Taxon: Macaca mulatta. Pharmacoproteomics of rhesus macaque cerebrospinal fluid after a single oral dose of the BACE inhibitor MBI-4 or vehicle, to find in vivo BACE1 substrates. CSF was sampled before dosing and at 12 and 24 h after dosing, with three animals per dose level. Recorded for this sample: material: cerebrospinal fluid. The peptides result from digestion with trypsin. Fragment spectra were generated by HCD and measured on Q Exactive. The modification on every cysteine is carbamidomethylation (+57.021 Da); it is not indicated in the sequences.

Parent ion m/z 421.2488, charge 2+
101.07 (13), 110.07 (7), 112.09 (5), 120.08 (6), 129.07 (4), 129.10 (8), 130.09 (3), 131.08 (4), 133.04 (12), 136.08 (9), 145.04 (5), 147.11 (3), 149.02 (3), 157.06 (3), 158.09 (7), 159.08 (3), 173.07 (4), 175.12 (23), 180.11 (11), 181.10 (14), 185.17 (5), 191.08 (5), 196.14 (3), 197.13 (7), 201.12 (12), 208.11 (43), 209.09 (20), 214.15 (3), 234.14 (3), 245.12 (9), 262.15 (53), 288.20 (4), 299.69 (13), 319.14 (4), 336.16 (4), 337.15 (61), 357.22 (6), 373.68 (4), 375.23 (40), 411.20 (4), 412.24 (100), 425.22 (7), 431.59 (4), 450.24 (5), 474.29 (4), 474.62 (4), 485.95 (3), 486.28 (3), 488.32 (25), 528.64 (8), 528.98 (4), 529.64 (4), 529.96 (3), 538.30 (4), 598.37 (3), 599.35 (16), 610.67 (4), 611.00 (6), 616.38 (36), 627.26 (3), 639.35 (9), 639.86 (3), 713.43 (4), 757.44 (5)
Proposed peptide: QPQLISR
Probability correct: 0.99
Modified residues: none
Formula: C36H64N12O11
Theoretical neutral mass: 840.4818 Da
Share of listed intensity explained: 69%
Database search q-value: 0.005
Residues whose order the peaks leave open: none
Ion assignments:
101.07  a1
112.09  Imm-R-NH3
158.09  y1-NH3
175.12  y1
201.12  int. IS
208.11  b2-H2O
209.09  b2-NH3
245.12  y2-NH3
262.15  y2
299.69  y5-H2O++
336.16  b3-H2O
337.15  b3-NH3
357.22  y6++
375.23  y3
412.24  p-H2O++
450.24  b4-NH3
488.32  y4
598.37  y5-H2O
599.35  y5-NH3
616.38  y5
713.43  y6